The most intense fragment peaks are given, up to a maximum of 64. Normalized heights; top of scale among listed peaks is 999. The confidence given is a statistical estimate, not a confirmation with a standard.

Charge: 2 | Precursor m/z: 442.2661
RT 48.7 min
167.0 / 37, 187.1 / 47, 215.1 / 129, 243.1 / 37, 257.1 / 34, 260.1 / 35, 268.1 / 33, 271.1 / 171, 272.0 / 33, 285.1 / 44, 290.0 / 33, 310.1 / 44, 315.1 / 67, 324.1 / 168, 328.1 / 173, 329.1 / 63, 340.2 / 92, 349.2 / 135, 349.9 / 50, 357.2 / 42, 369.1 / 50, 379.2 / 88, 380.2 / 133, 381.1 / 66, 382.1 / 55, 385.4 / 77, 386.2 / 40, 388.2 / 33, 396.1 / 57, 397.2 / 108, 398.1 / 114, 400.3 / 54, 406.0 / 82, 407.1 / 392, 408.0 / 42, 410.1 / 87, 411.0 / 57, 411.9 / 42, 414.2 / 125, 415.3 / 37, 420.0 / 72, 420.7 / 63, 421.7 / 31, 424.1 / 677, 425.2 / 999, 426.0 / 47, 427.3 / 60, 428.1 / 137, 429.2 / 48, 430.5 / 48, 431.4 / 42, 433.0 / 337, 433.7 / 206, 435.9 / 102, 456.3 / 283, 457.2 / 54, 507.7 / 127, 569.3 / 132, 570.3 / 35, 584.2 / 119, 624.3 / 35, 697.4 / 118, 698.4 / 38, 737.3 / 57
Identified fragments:
260.1 → y2+
456.3 → y4+
569.3 → y5+
697.4 → y6+
349.2 → y6++
407.1 → y7++
187.1 → b2+
315.1 → b3+
428.1 → b4+
624.3 → b6+
737.3 → b7+
243.1 → y2-NH3+
410.1 → b4-H2O+
433.0 → prec-H2O++
429.2 → b4+ isotope
457.2 → y4+ isotope
570.3 → y5+ isotope
698.4 → y6+ isotope
ID: ADQIPVLK [firm]
Molecular formula: C40H70N10O12
Mass error: +0.2 ppm
Intensity explained: 29%
Neutral mass: 882.518 Da
Order not fixed by the main ion series: P5-V6

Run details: The sample was obtained from Escherichia coli. Sample conditions: method: C18 nanoLC, Orbitrap Fusion Lumos, positive mode, DDA CID. For digestion, trypsin was used. The method of fragmentation was CID. The fragment scans are low resolution (about ±0.5 m/z).